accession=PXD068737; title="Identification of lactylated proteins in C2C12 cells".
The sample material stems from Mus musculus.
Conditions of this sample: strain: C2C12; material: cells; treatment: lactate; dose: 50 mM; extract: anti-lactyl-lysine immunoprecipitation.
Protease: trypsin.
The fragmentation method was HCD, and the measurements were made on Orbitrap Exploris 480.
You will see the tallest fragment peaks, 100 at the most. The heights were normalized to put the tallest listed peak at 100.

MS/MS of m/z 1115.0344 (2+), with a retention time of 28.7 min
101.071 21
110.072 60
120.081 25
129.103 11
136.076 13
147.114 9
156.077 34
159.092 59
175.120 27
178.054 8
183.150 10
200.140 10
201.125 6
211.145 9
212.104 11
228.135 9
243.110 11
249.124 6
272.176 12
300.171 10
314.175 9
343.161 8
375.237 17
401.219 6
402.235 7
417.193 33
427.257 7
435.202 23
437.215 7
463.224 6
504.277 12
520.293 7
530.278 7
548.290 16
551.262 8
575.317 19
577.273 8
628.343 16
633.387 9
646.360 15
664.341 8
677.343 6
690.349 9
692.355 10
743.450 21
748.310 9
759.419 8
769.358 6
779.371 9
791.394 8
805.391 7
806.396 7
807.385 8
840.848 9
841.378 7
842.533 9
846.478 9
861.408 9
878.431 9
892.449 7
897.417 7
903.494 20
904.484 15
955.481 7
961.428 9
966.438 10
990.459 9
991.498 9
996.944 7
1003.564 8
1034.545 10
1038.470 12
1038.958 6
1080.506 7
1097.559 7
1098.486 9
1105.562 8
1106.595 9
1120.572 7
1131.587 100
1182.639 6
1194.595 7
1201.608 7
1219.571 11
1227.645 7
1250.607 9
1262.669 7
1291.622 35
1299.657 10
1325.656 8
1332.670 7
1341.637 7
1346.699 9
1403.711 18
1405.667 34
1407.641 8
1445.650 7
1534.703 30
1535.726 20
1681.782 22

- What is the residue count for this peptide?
  Its length is 19 residues.

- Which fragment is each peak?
  y1+ +R (175.120); y3+ +SI (375.237); y4+ +E (504.277); y5+ +A (575.317); y6+ +A (646.360); y8+ +SL (846.478); y9+ +G (903.494); y10+ +M (1034.545); y11+ +P (1131.587); y12+ +C[+57.0215] (1291.622); y13+ +N (1405.667); y14+ +E (1534.703); y15+ +F (1681.782); y15++ (841.378); b2+ +FT (249.124); b3+ +W (435.202); b4+ +L (548.290); b8+ (1098.486); y6-H2O+ (628.343); b3-H2O+ (417.193); b4-H2O+ (530.278); b5-H2O+ (677.343); b6-H2O+ (806.396); a4+ (520.293); internal SL (201.125); internal WL-CO (272.176); internal WL (300.171); internal TWL (401.219); imm. F (120.081); imm. W (159.092)

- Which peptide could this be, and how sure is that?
  FTWLFENC[+57.0215]PMGSLAAESIR - 0.99

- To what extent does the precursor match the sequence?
  The calculated m/z equals 1115.0270; accordingly, the error equals +6.6 ppm.